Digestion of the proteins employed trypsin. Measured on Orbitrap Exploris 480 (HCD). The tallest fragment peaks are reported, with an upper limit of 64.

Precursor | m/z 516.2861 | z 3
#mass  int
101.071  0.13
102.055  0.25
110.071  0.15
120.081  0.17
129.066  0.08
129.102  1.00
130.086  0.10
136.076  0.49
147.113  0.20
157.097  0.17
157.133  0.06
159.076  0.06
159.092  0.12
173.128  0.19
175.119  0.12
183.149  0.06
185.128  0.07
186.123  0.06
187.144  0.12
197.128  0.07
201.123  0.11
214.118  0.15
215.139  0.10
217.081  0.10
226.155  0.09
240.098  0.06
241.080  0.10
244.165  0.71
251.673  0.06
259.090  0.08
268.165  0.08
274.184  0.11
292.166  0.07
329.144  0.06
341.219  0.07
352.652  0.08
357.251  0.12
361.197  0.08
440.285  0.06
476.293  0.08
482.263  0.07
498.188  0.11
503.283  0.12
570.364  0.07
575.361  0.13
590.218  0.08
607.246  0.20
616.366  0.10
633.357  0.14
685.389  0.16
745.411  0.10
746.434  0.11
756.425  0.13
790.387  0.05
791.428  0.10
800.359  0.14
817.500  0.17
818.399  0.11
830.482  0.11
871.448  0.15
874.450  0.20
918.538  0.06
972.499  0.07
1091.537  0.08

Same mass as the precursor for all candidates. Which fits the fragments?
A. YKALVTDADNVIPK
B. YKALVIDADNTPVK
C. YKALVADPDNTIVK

Best fit: A
Compare the matched b and y ions: 13 for A, 5 for B and 5 for C.

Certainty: 99%
Annotation: y1-H2O at 129.102, y2 at 244.165, immonium Y at 136.076, y1 at 147.113, y6 at 685.389, y8 at 871.448, y7 at 756.425, b5 at 575.361, y3 at 357.251, b7 at 791.428, y1-NH3 at 130.086, y2-H2O at 226.155, b4 at 476.293, b10 at 1091.537, y5 at 570.364, b2 at 292.166, y9 at 972.499, int DNV at 329.144